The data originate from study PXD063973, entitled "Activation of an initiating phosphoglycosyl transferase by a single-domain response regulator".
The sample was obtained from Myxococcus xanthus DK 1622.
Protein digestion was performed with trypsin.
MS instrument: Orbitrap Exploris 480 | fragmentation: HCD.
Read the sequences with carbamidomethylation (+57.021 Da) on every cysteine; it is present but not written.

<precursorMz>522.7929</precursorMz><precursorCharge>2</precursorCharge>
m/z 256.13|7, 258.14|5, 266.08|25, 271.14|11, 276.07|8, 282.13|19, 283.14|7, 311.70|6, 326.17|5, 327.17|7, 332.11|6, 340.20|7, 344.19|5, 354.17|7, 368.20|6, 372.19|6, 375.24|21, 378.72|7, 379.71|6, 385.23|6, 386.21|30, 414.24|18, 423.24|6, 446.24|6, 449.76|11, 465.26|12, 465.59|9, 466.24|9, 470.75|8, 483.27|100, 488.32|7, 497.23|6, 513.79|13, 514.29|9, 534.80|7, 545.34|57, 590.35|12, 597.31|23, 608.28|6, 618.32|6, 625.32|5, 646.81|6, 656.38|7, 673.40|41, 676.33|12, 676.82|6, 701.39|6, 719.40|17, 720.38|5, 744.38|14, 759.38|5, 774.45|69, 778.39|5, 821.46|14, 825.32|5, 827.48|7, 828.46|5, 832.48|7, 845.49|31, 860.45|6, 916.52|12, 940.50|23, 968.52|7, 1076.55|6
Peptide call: GAAATQGISLR
Reliability: 99%
Calculated monoisotopic mass: 1043.5724 Da; Intensity explained: 40%; Bond coverage: 7 of 10; Species: Myxococcus xanthus; Precursor neutral mass: 1043.571 Da
Peak labels:
m/z 256.13|7 (?), 258.14|5 (int(GIS)), 266.08|25 (?), 271.14|11 (b4), 276.07|8 (?), 282.13|19 (?), 283.14|7 (?), 311.70|6 (?), 326.17|5 (?), 327.17|7 (?), 332.11|6 (?), 340.20|7 (?), 344.19|5 (a5), 354.17|7 (b5-H2O), 368.20|6 (?), 372.19|6 (b5), 375.24|21 (y3), 378.72|7 (y7-H2O^2+), 379.71|6 (?), 385.23|6 (?), 386.21|30 (?), 414.24|18 (y8-H2O^2+), 423.24|6 (?), 446.24|6 (?), 449.76|11 (y9-H2O^2+), 465.26|12 (?), 465.59|9 (?), 466.24|9 (?), 470.75|8 (?), 483.27|100 (?), 488.32|7 (y4), 497.23|6 (?), 513.79|13 (p-H2O^2+), 514.29|9 (p-NH3^2+), 534.80|7 (?), 545.34|57 (y5), 590.35|12 (?), 597.31|23 (?), 608.28|6 (?), 618.32|6 (?), 625.32|5 (?), 646.81|6 (?), 656.38|7 (?), 673.40|41 (y6), 676.33|12 (?), 676.82|6 (?), 701.39|6 (?), 719.40|17 (?), 720.38|5 (?), 744.38|14 (?), 759.38|5 (?), 774.45|69 (y7), 778.39|5 (?), 821.46|14 (?), 825.32|5 (?), 827.48|7 (y8-H2O), 828.46|5 (y8-NH3), 832.48|7 (?), 845.49|31 (y8), 860.45|6 (?), 916.52|12 (y9), 940.50|23 (?), 968.52|7 (?), 1076.55|6 (?)
Probably co-isolated: GGGPVEKPVFNPPNR (3+), giving 386.21: y3 | 483.27: y4 | 497.23: b6 | 597.31: y5 | 744.38: y6 | 821.46: b9 | 940.50: y8 | 968.52: b10